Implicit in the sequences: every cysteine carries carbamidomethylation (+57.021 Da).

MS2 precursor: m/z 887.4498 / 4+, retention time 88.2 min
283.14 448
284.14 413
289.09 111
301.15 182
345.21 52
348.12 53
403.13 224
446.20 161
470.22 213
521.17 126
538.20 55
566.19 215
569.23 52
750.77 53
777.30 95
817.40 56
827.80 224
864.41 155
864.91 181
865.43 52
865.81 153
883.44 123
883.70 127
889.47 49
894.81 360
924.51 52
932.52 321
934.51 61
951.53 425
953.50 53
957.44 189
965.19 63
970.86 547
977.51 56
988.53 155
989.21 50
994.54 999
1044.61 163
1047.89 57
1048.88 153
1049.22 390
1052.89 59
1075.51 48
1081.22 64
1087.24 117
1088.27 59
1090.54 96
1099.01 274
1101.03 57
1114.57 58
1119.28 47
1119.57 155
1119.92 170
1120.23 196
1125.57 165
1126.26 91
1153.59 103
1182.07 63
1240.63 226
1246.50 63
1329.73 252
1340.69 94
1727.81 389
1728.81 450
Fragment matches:
750.77 → y20^3+
865.81 → y23^3+
894.81 → y24^3+
932.52 → y25^3+
970.86 → y26^3+
994.54 → y27^3+
1048.88 → y28^3+
289.09 → b2
403.13 → b3
566.19 → b4
988.53 → y10-H2O
538.20 → a4
1049.22 → y28^3+ M+1
Proposed peptide: [Acetyl]-MDNYADLSDTELTTLLRRYNIPHGPVVGSTR
Certainty: 0.90
Modifications: acetylation on the N-terminus
Formula: C153H244N44O51S
Monoisotopic mass: 3545.7573 Da
Precursor mass error: +3.6 ppm
Explained intensity: 34%
Source protein: Emerin (EMD, P50402)
Position in protein: 1-31

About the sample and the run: Sample origin: Homo sapiens. The proteins underwent trypsin digestion. Ion dissociation was performed by HCD.